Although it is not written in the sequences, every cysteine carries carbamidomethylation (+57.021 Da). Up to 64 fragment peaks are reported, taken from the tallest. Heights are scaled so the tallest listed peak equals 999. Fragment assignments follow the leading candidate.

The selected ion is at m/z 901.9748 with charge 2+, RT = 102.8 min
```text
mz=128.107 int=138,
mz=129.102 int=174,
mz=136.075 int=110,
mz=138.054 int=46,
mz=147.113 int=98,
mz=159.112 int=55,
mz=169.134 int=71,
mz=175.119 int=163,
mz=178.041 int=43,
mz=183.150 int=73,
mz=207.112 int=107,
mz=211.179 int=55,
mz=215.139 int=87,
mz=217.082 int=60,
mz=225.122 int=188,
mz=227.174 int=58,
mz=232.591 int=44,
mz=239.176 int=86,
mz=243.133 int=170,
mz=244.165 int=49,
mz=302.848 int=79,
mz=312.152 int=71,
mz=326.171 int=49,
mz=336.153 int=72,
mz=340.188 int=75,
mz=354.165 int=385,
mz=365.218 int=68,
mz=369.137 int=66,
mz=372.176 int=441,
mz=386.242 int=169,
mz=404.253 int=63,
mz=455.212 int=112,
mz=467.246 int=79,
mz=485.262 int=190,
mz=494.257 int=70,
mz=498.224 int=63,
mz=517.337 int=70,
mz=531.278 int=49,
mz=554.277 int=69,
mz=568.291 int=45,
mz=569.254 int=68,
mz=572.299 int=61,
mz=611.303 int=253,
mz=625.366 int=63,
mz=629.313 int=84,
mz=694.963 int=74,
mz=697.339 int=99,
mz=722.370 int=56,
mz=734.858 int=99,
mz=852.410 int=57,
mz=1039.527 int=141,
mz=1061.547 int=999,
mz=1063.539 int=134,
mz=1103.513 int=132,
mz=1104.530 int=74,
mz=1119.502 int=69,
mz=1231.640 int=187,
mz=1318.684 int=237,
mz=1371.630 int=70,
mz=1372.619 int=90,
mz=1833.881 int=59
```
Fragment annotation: 147.113 y1+ +K, 365.218 y3+ +FA, 494.257 y4+ +E, 722.370 y6+ +DI, 1061.547 y9+ +PLE, 531.278 y9++, 1318.684 y12+ +SGI, 243.133 b2+ +(ac)-LS, 372.176 b3+ +E, 485.262 b4+ +I, 629.313 b6+ +SG, 129.102 y1-H2O+, 225.122 b2-H2O+, 354.165 b3-H2O+, 467.246 b4-H2O+, 554.277 b5-H2O+, 611.303 b6-H2O+, 128.107 a1+, 215.139 a2+, 217.082 int SE, 340.188 int PLE, 455.212 int PLED, 697.339 int PLEDIE
Match: (ac)-LSEISGIPLEDIEFAK
Assignment confidence: 85%
Competing matches: other, 15%
Modified residues: acetylation on the N-terminus
Calculated monoisotopic mass: 1801.9349 Da
Precursor mass error: +0.1 ppm
Intensity explained: 58%
Bonds covered: 9 of 15
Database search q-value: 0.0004
Species: Mus musculus
Measured neutral mass: 1801.935 Da

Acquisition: The origin of the sample is Mus musculus. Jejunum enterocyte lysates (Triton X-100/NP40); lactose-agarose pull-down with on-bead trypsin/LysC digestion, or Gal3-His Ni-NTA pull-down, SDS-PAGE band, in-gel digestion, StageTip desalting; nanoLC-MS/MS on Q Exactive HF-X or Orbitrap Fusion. Conditions of this sample: strain: C57BL/6; material: jejunum enterocytes. Peptides were generated by digestion with trypsin. The technique used to fragment the peptides was HCD.